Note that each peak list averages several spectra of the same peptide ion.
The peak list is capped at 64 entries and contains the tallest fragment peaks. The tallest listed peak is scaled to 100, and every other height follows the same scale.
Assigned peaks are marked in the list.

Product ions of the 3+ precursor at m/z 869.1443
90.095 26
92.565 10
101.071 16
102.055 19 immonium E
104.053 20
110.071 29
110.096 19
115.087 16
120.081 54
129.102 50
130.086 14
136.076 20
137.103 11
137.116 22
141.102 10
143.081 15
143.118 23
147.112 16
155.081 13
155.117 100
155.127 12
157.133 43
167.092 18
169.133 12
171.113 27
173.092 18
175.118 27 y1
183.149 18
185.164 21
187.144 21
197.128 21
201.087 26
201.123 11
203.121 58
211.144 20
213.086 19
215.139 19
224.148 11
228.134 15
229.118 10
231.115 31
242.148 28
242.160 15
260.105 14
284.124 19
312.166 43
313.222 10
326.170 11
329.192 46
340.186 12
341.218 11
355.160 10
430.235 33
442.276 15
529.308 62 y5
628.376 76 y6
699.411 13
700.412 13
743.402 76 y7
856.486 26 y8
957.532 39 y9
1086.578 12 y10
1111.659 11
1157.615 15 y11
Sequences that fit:
1. KAELESAALNAR[+10.0083]LAAETIDVSLPGR: probable
Mods: a heavy SILAC label on R12
Molecular formula: C105[13C]6H191N29[15N]4O38
Matched intensity: 22%
Backbone bonds with an ion: 8 of 24
Species: Escherichia coli
Stretches of unproven order: K1-A14, S21-G24

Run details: Sample organism: Escherichia coli. The fragmentation method was HCD.